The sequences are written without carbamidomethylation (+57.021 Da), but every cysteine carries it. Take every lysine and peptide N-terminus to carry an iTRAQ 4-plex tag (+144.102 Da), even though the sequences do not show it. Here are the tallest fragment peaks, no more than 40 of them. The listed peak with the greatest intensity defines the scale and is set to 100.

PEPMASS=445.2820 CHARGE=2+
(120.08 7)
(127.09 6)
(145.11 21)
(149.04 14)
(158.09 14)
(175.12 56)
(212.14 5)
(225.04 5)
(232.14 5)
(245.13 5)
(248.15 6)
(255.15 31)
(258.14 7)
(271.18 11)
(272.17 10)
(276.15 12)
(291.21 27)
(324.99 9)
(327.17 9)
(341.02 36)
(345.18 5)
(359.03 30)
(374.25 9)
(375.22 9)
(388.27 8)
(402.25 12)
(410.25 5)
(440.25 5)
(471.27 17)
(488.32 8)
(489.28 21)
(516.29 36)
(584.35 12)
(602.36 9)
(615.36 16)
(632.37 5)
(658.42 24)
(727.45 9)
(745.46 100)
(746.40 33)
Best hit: SGLSLLR
Reliability: 0.95
Modifications: only the fixed ones; Precursor error: -2.3 ppm; Bond coverage: 5 of 6
Assigned peaks:
  145.11 intact tag
  158.09 y1-NH3
  175.12 y1
  232.14 b1
  258.14 internal GLS
  271.18 y2-NH3
  374.25 a3
  402.25 b3
  471.27 b4-H2O
  488.32 y4
  489.28 b4
  584.35 b5-H2O
  602.36 b5
  658.42 y6

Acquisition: Sample from Mus musculus. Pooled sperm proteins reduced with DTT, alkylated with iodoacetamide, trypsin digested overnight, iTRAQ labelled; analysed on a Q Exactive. Conditions of this sample: material: sperm; itraq mix: Cmtm4 knockout and wild type. Cleavage enzyme: trypsin. Which instrument? Q Exactive.